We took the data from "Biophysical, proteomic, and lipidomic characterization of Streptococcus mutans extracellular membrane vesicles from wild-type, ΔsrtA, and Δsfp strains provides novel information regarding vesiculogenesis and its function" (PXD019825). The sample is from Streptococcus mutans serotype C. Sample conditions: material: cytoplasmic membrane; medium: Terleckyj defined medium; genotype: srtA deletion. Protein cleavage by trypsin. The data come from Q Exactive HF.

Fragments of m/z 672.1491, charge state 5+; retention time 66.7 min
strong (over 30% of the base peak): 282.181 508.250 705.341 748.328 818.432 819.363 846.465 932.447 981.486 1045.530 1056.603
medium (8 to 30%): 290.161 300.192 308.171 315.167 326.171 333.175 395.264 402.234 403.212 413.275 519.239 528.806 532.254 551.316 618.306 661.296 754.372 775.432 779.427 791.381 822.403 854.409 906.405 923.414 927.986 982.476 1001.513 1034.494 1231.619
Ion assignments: y4 402.234, y8 775.432, y9 846.465, y11 1056.603, y11^2 528.806, y18^2 927.986, y19^2 1001.513, y23^3 822.403, b3 326.171, b5 551.316, b7 779.427, internal-PIA 282.181
Peptide call: VEPKPIDIGDYQFGFHDDVKPIASTGKGPTK 90%
Mods: none | Elemental formula: C153H234N38O47 | Precursor error: +0.1 ppm | Share of listed intensity explained: 26% | Backbone bonds with an ion: 10 of 30 | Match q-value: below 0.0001 | From protein: Fe-S cluster assembly protein SufB (sufB, A0AAX1K1K6) | Residues: 7-37 | Measured neutral mass: 3355.709 Da
Likely interfering peptide: GLHAEPWDKYISVADEGK, charge 3, m/z 672.33; its peaks: b3 308.171, y3 333.175, b5 508.250, y5 519.239, y6 618.306, y7 705.341, b7 791.381, b8 906.405, y9 981.486